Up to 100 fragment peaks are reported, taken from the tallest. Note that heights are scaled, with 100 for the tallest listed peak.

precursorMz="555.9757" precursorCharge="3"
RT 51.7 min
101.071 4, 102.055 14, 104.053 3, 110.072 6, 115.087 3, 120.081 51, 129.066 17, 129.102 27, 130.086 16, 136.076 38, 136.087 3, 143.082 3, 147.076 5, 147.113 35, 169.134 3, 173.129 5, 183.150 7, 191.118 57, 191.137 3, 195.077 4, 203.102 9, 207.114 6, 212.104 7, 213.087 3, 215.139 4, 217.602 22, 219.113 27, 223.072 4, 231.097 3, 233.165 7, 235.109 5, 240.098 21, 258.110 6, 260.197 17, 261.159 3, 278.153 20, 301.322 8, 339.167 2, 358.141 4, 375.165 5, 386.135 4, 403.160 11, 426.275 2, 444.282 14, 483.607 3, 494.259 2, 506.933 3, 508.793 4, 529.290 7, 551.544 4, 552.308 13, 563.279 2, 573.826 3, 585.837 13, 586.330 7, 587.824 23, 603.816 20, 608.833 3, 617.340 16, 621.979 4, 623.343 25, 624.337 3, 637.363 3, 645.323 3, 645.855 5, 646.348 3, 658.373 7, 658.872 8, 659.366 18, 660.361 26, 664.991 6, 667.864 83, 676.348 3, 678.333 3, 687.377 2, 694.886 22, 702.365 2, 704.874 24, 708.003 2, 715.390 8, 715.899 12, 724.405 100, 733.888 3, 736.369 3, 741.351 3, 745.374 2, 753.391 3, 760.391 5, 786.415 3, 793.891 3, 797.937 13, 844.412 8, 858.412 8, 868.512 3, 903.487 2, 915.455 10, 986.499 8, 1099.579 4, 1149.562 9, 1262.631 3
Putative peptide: AFITSTRQIVRDMK 99%
Modifications: none
Calculated monoisotopic mass: 1664.9032 Da
Error: +1.2 ppm
Cleavages seen: 7 of 13
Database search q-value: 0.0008
Protein: Syntaxin-6 (Stx6, Q9JKK1)
Precursor neutral mass: 1664.905 Da
Order taken from the database: T6-D12
Peaks accounted for: y12++ at 724.405, y11++ at 667.864, a2 at 191.118, imm F at 120.081, y1 at 147.113, y1-H2O at 129.102, b2 at 219.113, b12++ at 694.886, y2 at 278.153, y10++ at 617.340, y1-NH3 at 130.086, y13++ at 797.937, y12-NH3++ at 715.899, internal-FI-CO at 233.165, y3-H2O at 375.165, imm Q at 101.071, internal-IT at 215.139, y9++ at 573.826, imm M at 104.053, internal-FI at 261.159

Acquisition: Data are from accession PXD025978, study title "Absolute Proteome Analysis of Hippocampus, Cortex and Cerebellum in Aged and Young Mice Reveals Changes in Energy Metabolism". The sample was obtained from Mus musculus. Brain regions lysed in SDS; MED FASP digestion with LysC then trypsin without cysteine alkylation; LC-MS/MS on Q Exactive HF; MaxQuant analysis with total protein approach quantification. Protein digestion was performed with trypsin. Instrument = Q Exactive HF; fragmentation = HCD.